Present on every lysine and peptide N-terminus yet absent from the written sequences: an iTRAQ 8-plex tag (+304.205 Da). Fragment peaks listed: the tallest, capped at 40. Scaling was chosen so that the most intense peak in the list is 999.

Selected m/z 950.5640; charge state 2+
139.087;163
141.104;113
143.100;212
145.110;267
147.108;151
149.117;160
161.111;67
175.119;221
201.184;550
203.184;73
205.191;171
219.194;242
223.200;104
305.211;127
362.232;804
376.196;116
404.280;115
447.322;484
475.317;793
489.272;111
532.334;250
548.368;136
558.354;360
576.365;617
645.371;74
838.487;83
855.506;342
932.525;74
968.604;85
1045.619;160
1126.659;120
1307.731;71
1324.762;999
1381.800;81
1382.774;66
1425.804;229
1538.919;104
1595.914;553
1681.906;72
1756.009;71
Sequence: GLTPTGTLPLGVLSGGR
ID confidence: 99%
Mods: only the fixed ones
Chemical formula: C77[13C]7H146N23[15N]O25
Explained intensity: 64%
Bond coverage: 10 of 16
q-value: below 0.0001
Order not fixed by the main ion series: P4-T5, G6-T7, P9-L10, G11-V12, S14-G16
Interpreted peaks: 175.119 (y1), 305.211 (intact tag), 362.232 (b1), 376.196 (y4), 447.322 (a2), 475.317 (b2), 489.272 (y5), 548.368 (a3), 558.354 (b3-H2O), 576.365 (b3), 645.371 (y7), 838.487 (y9-NH3), 855.506 (y9), 932.525 (b7), 968.604 (y10), 1045.619 (b8), 1126.659 (y12), 1307.731 (y14-NH3), 1324.762 (y14), 1425.804 (y15), 1538.919 (y16)

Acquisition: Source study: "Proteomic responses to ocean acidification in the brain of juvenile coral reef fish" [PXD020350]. The origin of the sample is Acanthochromis polyacanthus. Conditions of this sample: material: whole brain; time: juvenile, 5 weeks old; extract: protein, tryptic peptides, SCX fractionated; mixed channels: control and elevated CO2 (short-term, long-term, inter-generational) for sensitive and tolerant parental phenotypes. The digest was prepared with trypsin. Measured on Q Exactive HF.